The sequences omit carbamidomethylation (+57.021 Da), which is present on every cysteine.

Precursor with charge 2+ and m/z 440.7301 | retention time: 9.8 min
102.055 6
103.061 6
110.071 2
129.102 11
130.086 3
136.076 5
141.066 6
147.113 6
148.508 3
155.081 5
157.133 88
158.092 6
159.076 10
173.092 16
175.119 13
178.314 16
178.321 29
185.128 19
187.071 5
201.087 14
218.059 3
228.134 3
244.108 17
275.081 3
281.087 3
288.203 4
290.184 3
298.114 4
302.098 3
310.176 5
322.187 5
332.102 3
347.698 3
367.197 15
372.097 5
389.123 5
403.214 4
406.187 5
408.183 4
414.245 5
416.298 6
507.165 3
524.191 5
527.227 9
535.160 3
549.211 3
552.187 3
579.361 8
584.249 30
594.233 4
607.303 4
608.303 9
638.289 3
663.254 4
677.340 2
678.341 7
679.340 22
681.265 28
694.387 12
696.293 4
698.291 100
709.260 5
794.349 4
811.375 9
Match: GEDYKLR (confidence 90%)
Modified residues: none
Theoretical neutral mass: 879.4450 Da
Intensity explained: 13%
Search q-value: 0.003
Peak annotations:
* 175.119 = y1
* 694.387 = y5
* 159.076 = a2
* 579.361 = y4
* 102.055 = Imm-E
* 416.298 = y3
* 158.092 = y1-NH3
* 187.071 = b2
* 136.076 = Imm-Y
* 403.214 = y6-H2O++
* 288.203 = y2
* 347.698 = y5++
* 290.184 = y4++
* 302.098 = b3
Another precursor seems to contribute: ALNGCGYK/2 at m/z 441.71, with y1 147.113, b2 185.128, y2 310.176, y3 367.197, y4 527.227, y5 584.249, y6 698.291, y7 811.375

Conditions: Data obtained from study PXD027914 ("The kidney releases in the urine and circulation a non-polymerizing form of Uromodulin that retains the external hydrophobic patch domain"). Conditions of this sample: organism: Homo sapiens; method: Orbitrap Fusion Lumos, trypsin digest, EThcD. The proteins underwent trypsin digestion. Fragmentation was done with HCD.